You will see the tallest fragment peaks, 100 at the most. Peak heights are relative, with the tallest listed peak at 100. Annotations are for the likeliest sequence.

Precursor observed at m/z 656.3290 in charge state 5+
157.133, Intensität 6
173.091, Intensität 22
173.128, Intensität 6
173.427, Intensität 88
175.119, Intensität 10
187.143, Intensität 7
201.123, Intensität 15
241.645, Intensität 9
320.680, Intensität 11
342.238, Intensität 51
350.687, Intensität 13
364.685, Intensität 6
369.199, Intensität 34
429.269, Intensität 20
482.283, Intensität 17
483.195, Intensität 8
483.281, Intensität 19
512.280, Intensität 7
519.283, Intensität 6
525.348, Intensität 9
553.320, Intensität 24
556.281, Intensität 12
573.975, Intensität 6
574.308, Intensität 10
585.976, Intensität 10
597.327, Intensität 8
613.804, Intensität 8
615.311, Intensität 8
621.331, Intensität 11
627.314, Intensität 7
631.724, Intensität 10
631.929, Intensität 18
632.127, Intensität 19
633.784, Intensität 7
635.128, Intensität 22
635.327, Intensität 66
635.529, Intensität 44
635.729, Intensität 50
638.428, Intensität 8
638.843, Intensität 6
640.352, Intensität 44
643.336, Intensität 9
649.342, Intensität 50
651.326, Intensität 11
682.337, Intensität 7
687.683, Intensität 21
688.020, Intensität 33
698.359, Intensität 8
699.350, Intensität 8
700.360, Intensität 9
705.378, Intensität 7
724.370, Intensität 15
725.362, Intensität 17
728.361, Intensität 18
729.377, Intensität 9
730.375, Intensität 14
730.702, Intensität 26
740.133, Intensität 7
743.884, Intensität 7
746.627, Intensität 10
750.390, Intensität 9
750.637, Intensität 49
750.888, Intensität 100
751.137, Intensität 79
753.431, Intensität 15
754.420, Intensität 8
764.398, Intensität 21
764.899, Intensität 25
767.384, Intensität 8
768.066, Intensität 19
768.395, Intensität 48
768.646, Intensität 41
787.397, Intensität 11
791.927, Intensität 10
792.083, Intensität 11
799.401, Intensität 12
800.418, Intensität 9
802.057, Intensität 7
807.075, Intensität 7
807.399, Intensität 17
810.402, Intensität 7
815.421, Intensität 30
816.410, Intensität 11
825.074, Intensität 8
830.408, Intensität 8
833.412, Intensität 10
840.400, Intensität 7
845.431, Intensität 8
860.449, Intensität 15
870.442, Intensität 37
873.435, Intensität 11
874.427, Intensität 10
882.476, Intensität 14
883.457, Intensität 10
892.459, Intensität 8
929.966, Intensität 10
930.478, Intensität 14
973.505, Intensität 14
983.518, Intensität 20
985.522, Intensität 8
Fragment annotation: no ion series assigned
Top candidate: no peptide assigned

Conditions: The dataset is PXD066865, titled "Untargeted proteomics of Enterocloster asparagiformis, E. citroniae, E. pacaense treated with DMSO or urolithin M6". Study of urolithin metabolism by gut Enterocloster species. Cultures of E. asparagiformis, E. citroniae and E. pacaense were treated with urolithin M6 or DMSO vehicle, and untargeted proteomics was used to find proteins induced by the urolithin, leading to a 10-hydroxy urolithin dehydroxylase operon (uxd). Sample conditions: material: cell lysate; treatment: vehicle (DMSO); time: 4 h. Protease for the digest: trypsin. Instrument: Orbitrap Fusion.